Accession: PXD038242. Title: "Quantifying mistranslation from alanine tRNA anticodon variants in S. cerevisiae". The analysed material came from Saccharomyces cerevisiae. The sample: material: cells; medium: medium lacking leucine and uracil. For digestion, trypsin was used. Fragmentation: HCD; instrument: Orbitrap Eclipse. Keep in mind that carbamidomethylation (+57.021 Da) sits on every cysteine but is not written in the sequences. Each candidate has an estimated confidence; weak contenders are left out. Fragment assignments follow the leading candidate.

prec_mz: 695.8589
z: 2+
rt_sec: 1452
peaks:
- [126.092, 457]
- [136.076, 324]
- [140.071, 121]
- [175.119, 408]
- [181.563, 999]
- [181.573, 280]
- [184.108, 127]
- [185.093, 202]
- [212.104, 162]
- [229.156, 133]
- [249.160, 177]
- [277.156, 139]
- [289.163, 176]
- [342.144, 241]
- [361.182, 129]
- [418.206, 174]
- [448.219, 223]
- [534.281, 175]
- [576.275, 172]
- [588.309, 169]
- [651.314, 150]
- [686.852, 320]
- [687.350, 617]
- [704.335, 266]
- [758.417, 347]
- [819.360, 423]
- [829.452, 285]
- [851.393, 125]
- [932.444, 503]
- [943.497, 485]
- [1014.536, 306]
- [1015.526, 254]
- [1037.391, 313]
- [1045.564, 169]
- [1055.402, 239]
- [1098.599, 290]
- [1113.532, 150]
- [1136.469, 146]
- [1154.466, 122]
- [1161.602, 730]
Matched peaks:
y1 +R	175.119
y2 +N	289.163
y3 +E	418.206
y4 +K[Acetyl]	588.309
y5 +K[Acetyl]	758.417
y6 +A	829.452
y7 +N	943.497
y8 +A	1014.536
y9 +F	1161.602
b4	448.219
b2-H2O	212.104
precursor-H2O(2+)	686.852
precursor-NH3(2+)	687.350
immonium K(ac)-NH3	126.092
Possible peptides:
* QTFANAK[Acetyl]K[Acetyl]ENR 90%
Molecular formula: C59H95N19O20
Explained intensity: 43%
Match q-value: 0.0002
Protein match: Tryptophan synthase (TRP5, P00931)
Location: 7-17
Measured neutral mass: 1389.703 Da